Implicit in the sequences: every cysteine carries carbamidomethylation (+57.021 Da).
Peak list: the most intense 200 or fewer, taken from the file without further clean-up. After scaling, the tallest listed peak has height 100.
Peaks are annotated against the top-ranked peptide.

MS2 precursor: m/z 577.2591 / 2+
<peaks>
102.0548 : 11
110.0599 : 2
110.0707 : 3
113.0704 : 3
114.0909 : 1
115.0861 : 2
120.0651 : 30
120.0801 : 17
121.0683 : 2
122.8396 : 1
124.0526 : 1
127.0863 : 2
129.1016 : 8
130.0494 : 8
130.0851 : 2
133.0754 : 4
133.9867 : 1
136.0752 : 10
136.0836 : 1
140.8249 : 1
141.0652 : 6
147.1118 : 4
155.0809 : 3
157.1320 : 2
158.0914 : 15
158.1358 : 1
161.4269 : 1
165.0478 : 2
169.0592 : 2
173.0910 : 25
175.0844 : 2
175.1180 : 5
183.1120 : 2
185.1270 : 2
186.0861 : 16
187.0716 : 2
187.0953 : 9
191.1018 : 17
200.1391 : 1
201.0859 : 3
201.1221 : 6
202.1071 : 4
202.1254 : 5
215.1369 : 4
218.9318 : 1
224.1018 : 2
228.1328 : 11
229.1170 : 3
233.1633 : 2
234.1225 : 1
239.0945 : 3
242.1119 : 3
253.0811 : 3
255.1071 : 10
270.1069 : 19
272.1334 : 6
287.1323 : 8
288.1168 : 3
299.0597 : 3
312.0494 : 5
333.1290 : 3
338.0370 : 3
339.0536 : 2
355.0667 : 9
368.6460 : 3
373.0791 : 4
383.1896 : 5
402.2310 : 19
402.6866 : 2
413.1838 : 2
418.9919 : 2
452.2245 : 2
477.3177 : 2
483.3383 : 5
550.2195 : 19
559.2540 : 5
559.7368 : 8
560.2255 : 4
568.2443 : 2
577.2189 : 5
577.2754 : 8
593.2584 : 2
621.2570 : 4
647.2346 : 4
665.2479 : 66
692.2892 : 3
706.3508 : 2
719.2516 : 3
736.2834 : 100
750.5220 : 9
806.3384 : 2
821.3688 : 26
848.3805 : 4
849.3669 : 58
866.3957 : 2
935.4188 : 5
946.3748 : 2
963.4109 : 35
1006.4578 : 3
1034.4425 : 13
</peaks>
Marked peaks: 120.07 = y1 +T | 191.10 = y2 +A | 272.13 = b2 +DR | 550.22 = b4 +YD | 665.25 = b5 +D | 333.13 = b5²⁺ | 736.28 = b6 +A | 368.65 = b6²⁺ | 849.37 = b7 +L | 963.41 = b8 +N | 1034.44 = b9 +A | 102.05 = y1-H2O | 173.09 = y2-H2O | 287.13 = y3-H2O | 288.12 = y3-NH3 | 255.11 = b2-NH3 | 647.23 = b5-H2O | 719.25 = b6-NH3 | 946.37 = b8-NH3 | 821.37 = a7 | 935.42 = a8 | 1006.46 = a9 | 568.24 = p-H2O²⁺ | 157.13 = int(AL-CO) | 158.09 = int(NA-CO) | 185.13 = int(AL) | 186.09 = int(NA) | 187.07 = int(DA) | 200.14 = int(LN-CO) | 228.13 = int(LN) | 136.08 = imm. Y | 121.07 = y1 iso1
Peptide: DRYDDALNAT, probability 0.99
Chemical formula: C47H72N14O20 | Calculated monoisotopic mass: 1152.5047 Da | Precursor mass error: -0.9 ppm | Cleavages seen: 7 of 9 | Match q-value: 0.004 | Protein match: Chaperone ATPase (DASC09_038760, A0AAV5QPB2) | Neutral mass: 1152.504 Da | Specificity: one end was not made by the enzyme | Order not fixed by the main ion series: D1-R2, Y3-D4

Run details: Species sampled: Saccharomycopsis capsularis. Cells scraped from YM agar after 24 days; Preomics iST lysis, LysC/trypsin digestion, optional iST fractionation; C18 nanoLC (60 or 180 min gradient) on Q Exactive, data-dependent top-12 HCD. Digestion: trypsin. For these measurements the instrument was Q Exactive. Fragment m/z values are singly charged equivalents where a charge could be assigned, and as recorded otherwise.